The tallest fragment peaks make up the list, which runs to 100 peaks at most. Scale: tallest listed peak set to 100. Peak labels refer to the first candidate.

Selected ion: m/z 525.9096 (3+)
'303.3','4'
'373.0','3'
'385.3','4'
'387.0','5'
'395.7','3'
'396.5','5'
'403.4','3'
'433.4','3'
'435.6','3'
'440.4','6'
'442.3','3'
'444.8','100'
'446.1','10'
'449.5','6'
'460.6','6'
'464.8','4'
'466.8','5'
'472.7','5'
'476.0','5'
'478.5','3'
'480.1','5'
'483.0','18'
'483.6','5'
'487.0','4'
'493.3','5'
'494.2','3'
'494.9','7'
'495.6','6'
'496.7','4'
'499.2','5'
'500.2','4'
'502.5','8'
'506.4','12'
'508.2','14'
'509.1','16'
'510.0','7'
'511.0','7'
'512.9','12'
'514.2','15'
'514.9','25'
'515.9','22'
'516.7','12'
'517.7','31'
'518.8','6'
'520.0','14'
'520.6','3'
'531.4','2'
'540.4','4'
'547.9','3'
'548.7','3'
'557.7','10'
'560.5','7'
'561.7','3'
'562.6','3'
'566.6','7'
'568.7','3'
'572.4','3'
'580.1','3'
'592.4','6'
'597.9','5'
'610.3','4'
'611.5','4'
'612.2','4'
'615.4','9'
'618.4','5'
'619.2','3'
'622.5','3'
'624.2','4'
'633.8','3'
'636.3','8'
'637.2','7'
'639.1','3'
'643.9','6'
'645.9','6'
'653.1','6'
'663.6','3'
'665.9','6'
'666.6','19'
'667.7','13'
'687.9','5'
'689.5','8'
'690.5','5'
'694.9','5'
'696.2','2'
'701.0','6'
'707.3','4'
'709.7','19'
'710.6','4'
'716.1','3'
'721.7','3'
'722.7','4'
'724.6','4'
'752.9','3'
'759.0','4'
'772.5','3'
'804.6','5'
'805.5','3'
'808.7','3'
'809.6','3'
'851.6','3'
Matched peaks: [(502.5, "y14^3"), (509.1, "b9^2"), (557.7, "b10-H2O^2"), (560.5, "y6"), (561.7, "y6 13C"), (689.5, "y7"), (690.5, "y7 13C"), (709.7, "y13^2"), (772.5, "b7")]
Suggested sequence: ASIKENEDEDPGSGK (confident)
Formula: C63H102N18O29
Mass error: +0.6 ppm
Cleavages seen: 5 of 14
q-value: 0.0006

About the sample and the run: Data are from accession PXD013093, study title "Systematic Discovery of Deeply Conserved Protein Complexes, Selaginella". The sample derives from Selaginella moellendorffii. Sample conditions: run type: fraction series; material: green tissue; extract: native protein extract, size exclusion chromatography; fraction: SEC fraction 23. Protease for the digest: trypsin. The peptides were measured on Orbitrap Fusion Lumos. Low-resolution MS/MS; allow 0.5 m/z on fragment masses.